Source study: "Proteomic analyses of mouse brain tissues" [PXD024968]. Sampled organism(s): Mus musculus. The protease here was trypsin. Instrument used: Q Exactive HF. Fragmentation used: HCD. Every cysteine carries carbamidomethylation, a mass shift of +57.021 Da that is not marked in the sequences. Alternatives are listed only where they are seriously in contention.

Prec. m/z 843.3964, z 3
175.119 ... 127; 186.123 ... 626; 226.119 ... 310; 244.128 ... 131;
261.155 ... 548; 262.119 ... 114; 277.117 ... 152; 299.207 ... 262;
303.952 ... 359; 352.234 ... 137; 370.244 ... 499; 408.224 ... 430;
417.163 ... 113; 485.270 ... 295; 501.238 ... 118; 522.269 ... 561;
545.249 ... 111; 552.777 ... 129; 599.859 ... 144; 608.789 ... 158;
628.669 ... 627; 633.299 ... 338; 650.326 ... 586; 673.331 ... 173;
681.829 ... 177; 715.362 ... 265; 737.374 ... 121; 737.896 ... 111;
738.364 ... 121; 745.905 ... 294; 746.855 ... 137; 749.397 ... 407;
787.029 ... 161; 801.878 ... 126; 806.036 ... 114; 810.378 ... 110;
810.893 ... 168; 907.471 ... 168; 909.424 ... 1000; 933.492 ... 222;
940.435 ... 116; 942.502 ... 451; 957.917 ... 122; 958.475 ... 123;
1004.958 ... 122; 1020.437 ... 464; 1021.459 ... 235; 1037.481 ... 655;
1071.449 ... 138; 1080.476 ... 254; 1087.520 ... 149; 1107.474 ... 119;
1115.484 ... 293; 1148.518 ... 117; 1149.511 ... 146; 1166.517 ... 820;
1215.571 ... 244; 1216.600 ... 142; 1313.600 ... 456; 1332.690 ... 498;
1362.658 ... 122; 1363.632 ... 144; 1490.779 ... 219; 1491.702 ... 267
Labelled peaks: 261.16 -> y2, 408.22 -> y3, 522.27 -> y4, 650.33 -> y5, 749.40 -> y6, 909.42 -> y7, 1037.48 -> y8, 1166.52 -> y9, 1313.60 -> y10, 1115.48 -> y18(2+), 299.21 -> b3, 370.24 -> b4, 485.27 -> b5, 715.36 -> b7, 958.48 -> b9, 1087.52 -> b10, 1215.57 -> b11, 1362.66 -> b12, 681.83 -> b12(2+), 1491.70 -> b13, 810.38 -> b14(2+), 244.13 -> y2-NH3, 633.30 -> y5-NH3, 1020.44 -> y8-NH3, 1148.52 -> y9-H2O, 1149.51 -> y9-NH3, 1071.45 -> y17-NH3(2+), 352.23 -> b4-H2O, 801.88 -> b14-NH3(2+), 186.12 -> int GK, 262.12 -> int NF, 277.12 -> int FE, 417.16 -> int ADET
Best candidate: LGKADETKDEQFEQCVQNFNK (confident)
Elemental formula: C107H166N30O39S
Mass error: +1.0 ppm
Explained intensity: 63%
Protein: Myc box-dependent-interacting protein 1 (Bin1, O08539)
Location: 33-53
Taxon: Mus musculus
Order not shown by the fragments: L1-K3, E6-T7, K8-D9, N20-K21